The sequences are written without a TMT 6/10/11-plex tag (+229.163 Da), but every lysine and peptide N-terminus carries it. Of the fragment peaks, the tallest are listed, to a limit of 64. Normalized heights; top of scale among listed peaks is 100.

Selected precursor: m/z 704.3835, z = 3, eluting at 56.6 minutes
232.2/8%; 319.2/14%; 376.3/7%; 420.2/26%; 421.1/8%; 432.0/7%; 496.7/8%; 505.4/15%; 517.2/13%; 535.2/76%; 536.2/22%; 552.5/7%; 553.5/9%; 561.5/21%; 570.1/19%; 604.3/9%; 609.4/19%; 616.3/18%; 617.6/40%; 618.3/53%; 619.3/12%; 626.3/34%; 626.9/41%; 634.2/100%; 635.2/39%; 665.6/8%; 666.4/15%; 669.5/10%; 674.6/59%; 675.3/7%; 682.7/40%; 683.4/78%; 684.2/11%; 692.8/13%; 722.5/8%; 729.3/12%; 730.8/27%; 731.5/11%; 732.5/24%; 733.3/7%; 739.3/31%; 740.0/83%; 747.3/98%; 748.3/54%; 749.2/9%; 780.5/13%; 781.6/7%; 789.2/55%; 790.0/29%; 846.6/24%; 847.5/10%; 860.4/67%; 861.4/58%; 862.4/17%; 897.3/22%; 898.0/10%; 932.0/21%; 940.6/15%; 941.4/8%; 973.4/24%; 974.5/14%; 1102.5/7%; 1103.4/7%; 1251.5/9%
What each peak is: 232.2 [y2], 505.4 [y7^2 or a3], 570.1 [y8^2], 626.3 [y9^2], 860.4 [b6], 940.6 [b13^2], 973.4 [b7], 974.5 [b7 M+1], 1102.5 [b8], 1251.5 [y9]
Proposed peptide: MGDNNVIESKAYVGR (moderate)

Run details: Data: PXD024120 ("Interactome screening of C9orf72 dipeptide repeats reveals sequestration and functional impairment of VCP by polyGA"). Material from Homo sapiens was analysed. The sample: strain: HEK293T; material: cells; extract: streptavidin pull-down of biotinylated proteins; mixed conditions: BioID2 alone, BioID2-polyGP, -polyGA, -polyPA, -polyGR, -polyPR, pools. Digested with trypsin. The measurements used Orbitrap Fusion Lumos as the mass spectrometer and CID for fragmentation. Low-resolution MS/MS; allow 0.5 m/z on fragment masses.